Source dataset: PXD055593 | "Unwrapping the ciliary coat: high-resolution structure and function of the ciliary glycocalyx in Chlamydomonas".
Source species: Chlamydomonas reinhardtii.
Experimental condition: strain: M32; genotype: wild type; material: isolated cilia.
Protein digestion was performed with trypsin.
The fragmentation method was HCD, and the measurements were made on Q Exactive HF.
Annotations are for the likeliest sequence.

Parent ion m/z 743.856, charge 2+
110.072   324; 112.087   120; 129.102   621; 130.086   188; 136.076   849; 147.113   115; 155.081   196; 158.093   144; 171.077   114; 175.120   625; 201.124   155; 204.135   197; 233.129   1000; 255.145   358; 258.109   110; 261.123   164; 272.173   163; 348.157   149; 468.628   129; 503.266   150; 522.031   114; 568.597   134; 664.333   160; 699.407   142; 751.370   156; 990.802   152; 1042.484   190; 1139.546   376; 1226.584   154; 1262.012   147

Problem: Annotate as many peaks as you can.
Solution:
  112.09 immonium R-NH3
  136.08 immonium Y
  158.09 y1-NH3
  175.12 y1
  233.13 a2
  261.12 b2
  348.16 b3
  503.27 y4-NH3
  664.33 y6
  751.37 y7
  1042.48 y9
  1139.55 y10
  1226.58 y11

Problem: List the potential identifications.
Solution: PYSPYQSGSPTFR
P(correct): 99%
Other candidates: -

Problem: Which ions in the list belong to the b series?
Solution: b2 and b3.

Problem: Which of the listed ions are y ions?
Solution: y1, y6, y7, y9, y10 and y11.